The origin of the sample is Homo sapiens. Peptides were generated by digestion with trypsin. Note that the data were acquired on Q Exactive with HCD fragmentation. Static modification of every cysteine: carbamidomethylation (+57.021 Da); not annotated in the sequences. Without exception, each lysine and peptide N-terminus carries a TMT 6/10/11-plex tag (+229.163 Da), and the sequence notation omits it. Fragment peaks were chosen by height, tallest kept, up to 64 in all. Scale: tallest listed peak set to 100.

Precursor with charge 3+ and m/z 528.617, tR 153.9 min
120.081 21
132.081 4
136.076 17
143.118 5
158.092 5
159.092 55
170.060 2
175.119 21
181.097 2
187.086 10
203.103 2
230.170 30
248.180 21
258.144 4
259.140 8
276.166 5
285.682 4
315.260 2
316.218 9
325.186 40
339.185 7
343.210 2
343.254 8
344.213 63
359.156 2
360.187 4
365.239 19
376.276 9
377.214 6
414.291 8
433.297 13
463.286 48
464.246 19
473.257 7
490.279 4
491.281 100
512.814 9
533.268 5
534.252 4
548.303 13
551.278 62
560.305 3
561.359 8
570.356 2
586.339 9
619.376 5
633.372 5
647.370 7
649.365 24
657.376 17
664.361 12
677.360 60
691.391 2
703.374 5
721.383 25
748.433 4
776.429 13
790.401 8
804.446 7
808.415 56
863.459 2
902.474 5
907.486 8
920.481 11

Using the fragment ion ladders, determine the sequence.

The neutral mass of the precursor (m/z 528.617, 3+) is 1582.829 Da.

Start at 19.018 (water plus a proton) and follow the y series from the C-terminus:
y1 175.119: +156.101 = R
y2 276.166: +101.047 = T
y3 377.214: +101.048 = T
y4 464.246: +87.032 = S
y5 551.278: +87.032 = S
y6 664.361: +113.083 = L/I
y7 721.383: +57.022 = G
y8 808.415: +87.032 = S
y9 907.486: +99.071 = V
Between the last y ion and the whole peptide (MH+): 676.35 = an open gap

In the b series, reading runs from the N-terminus and begins at a proton (1.007):
b1 344.213: +343.206 = N with the terminal +229.16
b2 491.281: +147.068 = F
b3 677.360: +186.079 = W
b4 776.429: +99.069 = V
b5 863.459: +87.030 = S
b6 920.481: +57.022 = G

Assigned peptide NFWVSGLSSTTR, theoretical mass 1582.831 Da. The mass differences alone cannot distinguish L from I.

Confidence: 99%
Explained peaks:
| m/z | ion |
|---|---|
| 120.081 | F immonium |
| 158.092 | y1-NH3 |
| 159.092 | W immonium |
| 175.119 | y1 |
| 203.103 | TT internal |
| 230.170 | intact tag |
| 258.144 | SGL internal |
| 259.140 | y2-NH3 |
| 276.166 | y2 |
| 316.218 | a1 |
| 344.213 | b1 |
| 360.187 | y3-NH3 |
| 377.214 | y3 |
| 463.286 | a2 |
| 464.246 | y4 |
| 491.281 | b2 |
| 533.268 | y5-H2O |
| 534.252 | y5-NH3 |
| 551.278 | y5 |
| 649.365 | a3 |
| 664.361 | y6 |
| 677.360 | b3 |
| 703.374 | y7-H2O |
| 721.383 | y7 |
| 748.433 | a4 |
| 776.429 | b4 |
| 790.401 | y8-H2O |
| 808.415 | y8 |
| 863.459 | b5 |
| 902.474 | b6-H2O |
| 907.486 | y9 |
| 920.481 | b6 |